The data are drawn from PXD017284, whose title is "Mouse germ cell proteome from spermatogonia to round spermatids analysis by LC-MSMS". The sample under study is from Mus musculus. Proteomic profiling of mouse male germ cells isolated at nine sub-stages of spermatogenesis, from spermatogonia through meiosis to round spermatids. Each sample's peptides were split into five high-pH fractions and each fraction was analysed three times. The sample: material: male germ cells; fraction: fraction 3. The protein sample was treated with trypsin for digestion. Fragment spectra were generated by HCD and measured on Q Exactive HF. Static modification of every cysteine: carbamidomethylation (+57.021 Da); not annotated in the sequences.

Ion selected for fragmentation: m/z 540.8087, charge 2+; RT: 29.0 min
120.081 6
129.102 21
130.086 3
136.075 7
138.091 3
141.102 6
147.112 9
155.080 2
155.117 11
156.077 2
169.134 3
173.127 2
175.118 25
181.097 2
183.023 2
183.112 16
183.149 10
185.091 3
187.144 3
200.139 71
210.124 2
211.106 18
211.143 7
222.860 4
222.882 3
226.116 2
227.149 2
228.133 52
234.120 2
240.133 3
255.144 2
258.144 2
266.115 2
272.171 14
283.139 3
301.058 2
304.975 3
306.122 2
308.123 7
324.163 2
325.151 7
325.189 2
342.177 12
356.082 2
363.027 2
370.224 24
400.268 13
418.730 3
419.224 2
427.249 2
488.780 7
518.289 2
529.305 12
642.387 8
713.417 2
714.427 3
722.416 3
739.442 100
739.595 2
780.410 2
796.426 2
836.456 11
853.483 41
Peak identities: 175.118 is y1 +R | 272.171 is y2 +P | 400.268 is y3 +K | 529.305 is y4 +E | 642.387 is y5 +L | 739.442 is y6 +P | 370.224 is y6^2 | 853.483 is y7 +N | 427.249 is y7^2 | 228.133 is b2 +NL | 342.177 is b3 +N | 255.144 is y2-NH3 | 722.416 is y6-NH3 | 836.456 is y7-NH3 | 418.730 is y7-NH3^2 | 210.124 is b2-H2O | 211.106 is b2-NH3 | 324.163 is b3-H2O | 325.151 is b3-NH3 | 200.139 is a2 | 183.149 is internal PL-CO | 211.143 is internal PL | 240.133 is internal EK-H2O | 258.144 is internal EK
Interpretation: NLNPLEKPR
Confidence: secure, 99%
Molecular formula: C47H81N15O14; Precursor mass error: -5.5 ppm; Bond coverage: 7 of 8; Measured neutral mass: 1079.603 Da; Order not shown by the fragments: N1-L2